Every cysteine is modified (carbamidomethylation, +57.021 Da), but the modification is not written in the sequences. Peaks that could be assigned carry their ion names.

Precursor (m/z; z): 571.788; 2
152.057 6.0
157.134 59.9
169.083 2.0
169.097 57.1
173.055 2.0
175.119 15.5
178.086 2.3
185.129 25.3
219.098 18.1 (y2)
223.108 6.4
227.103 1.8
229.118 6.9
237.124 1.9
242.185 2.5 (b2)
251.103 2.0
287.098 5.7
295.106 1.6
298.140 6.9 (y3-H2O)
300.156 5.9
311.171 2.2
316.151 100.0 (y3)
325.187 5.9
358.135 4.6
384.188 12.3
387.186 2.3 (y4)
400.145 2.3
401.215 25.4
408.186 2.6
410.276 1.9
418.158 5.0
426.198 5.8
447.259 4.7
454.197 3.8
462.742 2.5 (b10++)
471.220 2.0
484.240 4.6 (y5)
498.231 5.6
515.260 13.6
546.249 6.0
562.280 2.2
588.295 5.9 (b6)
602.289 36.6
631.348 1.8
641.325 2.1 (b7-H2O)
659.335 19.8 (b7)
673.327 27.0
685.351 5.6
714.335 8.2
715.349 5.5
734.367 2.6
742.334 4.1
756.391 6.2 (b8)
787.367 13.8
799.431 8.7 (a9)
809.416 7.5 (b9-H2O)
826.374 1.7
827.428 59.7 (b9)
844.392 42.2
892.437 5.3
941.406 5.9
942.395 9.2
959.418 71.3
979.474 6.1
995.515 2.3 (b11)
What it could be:
1. IKGSSDAPAPAE - 99%
PTMs: none
Calculated mass: 1141.5615 Da
Intensity explained: 31%
Bonds covered: 7 of 11
Protein match: Efflux pump membrane transporter (SPO1397, Q5LTL7)
Location: 1031-1042
Species: Ruegeria pomeroyi
Order taken from the database: I1-K2, G3-D6
Probably co-isolated: ALDGNASNPER (2+, m/z 572.27): 175.119 is y1, 185.129 is b2, 300.156 is b3, 401.215 is y3, 471.220 is b5, 515.260 is y4, 602.289 is y5, 673.327 is y6, 787.367 is y7, 844.392 is y8, 959.418 is y9

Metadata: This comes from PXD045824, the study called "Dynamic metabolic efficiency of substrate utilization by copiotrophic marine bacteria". The study's record names Alteromonas macleodii and Ruegeria pomeroyi DSS-3. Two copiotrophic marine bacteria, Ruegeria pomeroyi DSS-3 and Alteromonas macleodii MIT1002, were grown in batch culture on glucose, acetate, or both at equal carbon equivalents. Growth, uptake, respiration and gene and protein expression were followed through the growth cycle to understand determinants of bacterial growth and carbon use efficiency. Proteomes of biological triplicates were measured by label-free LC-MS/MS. Sample conditions: strain: DSS-3; material: cells; medium: acetate. Proteolytic enzyme: trypsin. The mass spectrometer was Orbitrap Fusion.